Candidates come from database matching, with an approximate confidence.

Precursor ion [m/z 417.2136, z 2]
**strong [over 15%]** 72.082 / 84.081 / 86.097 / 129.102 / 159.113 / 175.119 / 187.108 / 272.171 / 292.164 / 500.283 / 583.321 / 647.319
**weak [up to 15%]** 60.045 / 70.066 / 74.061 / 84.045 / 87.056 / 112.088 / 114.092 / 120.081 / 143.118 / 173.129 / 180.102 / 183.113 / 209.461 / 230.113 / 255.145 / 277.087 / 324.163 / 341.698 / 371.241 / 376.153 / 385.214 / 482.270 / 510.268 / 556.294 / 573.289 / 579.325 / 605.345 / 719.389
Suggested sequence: SVM(+15.99)EVPR, probability 99%
Theoretical neutral mass: 832.4113 Da
Intensity explained: 71%
Bonds covered: 5 of 6
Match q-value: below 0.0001
Precursor neutral mass: 832.413 Da
Order taken from the database: S1-V2
Peak labels:
60.045 a1
70.066 immonium P
72.082 immonium V
84.045 immonium E-H2O
112.088 immonium R-NH3
159.113 a2
175.119 y1
187.108 b2
255.145 y2-NH3
272.171 y2
277.087 int. M(+15.99)E
292.164 y5-CH4SO++
324.163 y5++
371.241 y3
376.153 int. VM(+15.99)E
385.214 parent-CH4SO++
482.270 y4-H2O
500.283 y4
583.321 y5-CH4SO
647.319 y5

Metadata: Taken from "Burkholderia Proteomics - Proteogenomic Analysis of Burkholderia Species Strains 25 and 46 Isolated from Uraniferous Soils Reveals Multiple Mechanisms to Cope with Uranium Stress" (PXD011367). Taxon: Burkholderia sp. H5.7(2011). Sample details: strain: SRS-46; genome: SAMN08567954; material: cells; treatment: uranyl nitrate; dose: 1000 µM uranium; time: 1 day; medium: 4 M medium with 0.04% yeast extract. Digestion was done with trypsin. The instrument used was Q Exactive.